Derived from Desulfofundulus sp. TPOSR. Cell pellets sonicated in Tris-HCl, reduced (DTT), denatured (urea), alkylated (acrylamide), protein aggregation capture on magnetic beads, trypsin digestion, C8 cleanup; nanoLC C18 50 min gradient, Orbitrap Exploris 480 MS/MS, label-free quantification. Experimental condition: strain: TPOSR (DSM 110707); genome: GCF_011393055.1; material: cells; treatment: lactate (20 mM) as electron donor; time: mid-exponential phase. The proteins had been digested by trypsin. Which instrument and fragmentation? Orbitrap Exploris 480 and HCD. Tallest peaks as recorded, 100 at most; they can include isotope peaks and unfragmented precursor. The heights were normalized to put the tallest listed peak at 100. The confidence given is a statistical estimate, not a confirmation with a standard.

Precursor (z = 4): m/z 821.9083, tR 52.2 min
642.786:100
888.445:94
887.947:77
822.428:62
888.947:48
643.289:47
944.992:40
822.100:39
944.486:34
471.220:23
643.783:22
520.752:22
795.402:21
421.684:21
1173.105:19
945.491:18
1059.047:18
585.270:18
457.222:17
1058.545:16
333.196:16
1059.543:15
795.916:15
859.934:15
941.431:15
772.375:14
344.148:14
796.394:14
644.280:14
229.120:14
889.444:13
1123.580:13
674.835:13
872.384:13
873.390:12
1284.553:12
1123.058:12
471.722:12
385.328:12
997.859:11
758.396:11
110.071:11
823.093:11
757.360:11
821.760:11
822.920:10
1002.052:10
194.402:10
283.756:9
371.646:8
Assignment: M(+15.99)M(+15.99)IDRYVVEDLLGQLELSFKDGETHWK, probability 90%
Mods: oxidation on M1 and oxidation on M2
Chemical formula: C146H226N36O46S2
Calculated monoisotopic mass: 3283.5893 Da
Intensity explained: 68%
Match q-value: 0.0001
Order not shown by the fragments: M1-Y6, G13-Q14, L15-K20, G22-H25, W26-K27
Peaks accounted for: imm(H) (110.071), int ID (229.120), y2 (333.196), int VED (344.148), b6 2+ (421.684), b7 2+ (471.220), b7 2+ 13C (471.722), b8 2+ (520.752), b9 2+ (585.270), b10 2+ (642.786), b10 2+ 13C (643.289), y6 (757.360), y13 2+ (795.402), y7 (872.384), y7 13C (873.390), y15 2+ (887.947), y15 2+ 13C (888.445), y15 2+ 13C2 (888.947), y15 2+ 13C3 (889.444), b7 (941.431), y16 2+ (944.486), y16 2+ 13C (944.992), y16 2+ 13C2 (945.491), y18 2+ (1058.545), y18 2+ 13C (1059.047), y18 2+ 13C2 (1059.543), y19 2+ (1123.058), b10 (1284.553)